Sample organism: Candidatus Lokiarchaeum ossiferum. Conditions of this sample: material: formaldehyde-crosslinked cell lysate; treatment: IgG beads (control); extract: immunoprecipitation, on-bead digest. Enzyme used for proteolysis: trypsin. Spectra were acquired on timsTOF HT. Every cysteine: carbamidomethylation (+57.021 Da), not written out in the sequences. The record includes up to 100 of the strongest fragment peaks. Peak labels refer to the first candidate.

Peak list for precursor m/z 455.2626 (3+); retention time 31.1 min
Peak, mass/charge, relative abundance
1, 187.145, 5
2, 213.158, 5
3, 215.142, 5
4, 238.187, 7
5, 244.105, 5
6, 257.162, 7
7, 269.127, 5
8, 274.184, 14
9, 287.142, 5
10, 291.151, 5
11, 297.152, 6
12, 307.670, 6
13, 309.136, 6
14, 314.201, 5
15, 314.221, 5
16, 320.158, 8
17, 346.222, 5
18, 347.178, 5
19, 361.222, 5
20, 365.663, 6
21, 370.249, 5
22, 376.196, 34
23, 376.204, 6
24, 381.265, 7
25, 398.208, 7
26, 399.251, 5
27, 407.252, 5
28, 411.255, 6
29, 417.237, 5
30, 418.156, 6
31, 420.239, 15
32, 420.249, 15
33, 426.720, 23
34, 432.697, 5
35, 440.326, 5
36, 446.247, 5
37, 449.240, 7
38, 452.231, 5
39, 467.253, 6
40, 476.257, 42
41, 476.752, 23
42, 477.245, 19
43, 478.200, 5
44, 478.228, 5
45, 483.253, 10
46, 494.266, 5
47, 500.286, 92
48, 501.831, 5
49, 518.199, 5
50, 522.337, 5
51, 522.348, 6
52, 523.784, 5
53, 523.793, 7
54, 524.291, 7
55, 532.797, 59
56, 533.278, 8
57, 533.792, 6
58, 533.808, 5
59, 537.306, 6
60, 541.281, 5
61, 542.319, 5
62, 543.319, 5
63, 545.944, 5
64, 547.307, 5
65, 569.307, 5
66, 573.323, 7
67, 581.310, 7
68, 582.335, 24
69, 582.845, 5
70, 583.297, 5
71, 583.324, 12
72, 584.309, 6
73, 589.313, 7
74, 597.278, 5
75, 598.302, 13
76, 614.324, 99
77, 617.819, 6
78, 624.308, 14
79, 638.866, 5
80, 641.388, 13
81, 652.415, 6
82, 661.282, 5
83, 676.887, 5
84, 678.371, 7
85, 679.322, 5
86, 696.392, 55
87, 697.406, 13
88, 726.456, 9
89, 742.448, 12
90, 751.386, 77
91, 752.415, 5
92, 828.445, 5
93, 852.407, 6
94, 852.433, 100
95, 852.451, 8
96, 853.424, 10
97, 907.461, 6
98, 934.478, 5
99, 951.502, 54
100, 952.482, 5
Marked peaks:
m/z 274.184: y2 +VR
m/z 500.286: y4 +PE
m/z 614.324: y5 +N
m/z 307.670: y5(2+)
m/z 751.386: y6 +H
m/z 376.196: y6(2+)
m/z 852.433: y7 +T
m/z 426.720: y7(2+)
m/z 951.502: y8 +V
m/z 476.257: y8(2+)
m/z 532.797: y9(2+) +I
m/z 582.335: y10(2+) +V
m/z 638.866: y11(2+) +I
m/z 257.162: y2-NH3
m/z 483.253: y4-NH3
m/z 934.478: y8-NH3
m/z 467.253: y8-H2O(2+)
m/z 523.793: y9-H2O(2+)
m/z 524.291: y9-NH3(2+)
m/z 573.323: y10-H2O(2+)
Possible peptides: {"SIVIVTHNPEVR": "near certain, 99%"}
Modifications: none
Molecular formula: C60H102N18O18
Theoretical neutral mass: 1362.7619 Da
Precursor error: +2.9 ppm
Matched intensity: 53%
Backbone bonds with an ion: 9 of 11
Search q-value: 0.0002